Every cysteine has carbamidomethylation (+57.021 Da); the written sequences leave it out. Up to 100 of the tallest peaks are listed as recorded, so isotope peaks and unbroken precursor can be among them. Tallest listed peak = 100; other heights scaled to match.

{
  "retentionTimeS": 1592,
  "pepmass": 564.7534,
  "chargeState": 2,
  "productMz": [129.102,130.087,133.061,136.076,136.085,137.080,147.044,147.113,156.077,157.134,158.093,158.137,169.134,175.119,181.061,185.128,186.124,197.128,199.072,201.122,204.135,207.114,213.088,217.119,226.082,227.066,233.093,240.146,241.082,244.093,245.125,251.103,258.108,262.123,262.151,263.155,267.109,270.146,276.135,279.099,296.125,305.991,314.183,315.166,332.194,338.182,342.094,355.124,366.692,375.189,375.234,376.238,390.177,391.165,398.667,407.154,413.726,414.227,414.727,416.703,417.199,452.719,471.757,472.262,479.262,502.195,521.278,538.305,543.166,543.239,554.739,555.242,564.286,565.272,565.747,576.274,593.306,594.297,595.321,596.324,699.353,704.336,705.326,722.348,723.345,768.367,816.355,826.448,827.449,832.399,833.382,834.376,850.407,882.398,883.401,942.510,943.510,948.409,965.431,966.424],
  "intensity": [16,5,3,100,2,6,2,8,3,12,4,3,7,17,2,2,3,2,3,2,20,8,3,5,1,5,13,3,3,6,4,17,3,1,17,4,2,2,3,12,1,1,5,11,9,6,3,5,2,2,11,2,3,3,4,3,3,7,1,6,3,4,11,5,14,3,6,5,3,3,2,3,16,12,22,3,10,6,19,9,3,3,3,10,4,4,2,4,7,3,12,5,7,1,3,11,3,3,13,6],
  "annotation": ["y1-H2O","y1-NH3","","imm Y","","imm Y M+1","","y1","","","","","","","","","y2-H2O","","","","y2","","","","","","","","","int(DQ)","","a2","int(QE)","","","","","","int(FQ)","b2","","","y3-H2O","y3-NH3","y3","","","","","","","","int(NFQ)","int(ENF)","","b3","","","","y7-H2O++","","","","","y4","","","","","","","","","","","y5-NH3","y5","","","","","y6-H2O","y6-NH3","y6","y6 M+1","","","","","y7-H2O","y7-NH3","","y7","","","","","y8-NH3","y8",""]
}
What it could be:
1) YDQENFQGK [99%]
Mods: none
Formula: C49H69N13O18
Precursor mass error: +3.4 ppm
Explained intensity: 47%
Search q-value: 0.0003
Organism: Homo sapiens

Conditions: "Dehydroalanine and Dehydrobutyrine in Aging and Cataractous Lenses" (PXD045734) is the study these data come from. The sample was taken from Homo sapiens. Experimental condition: material: lens fiber cells; extract: urea-insoluble fraction; lens region: inner nucleus. Enzymatic digestion was performed using trypsin. Measured on Q Exactive (HCD).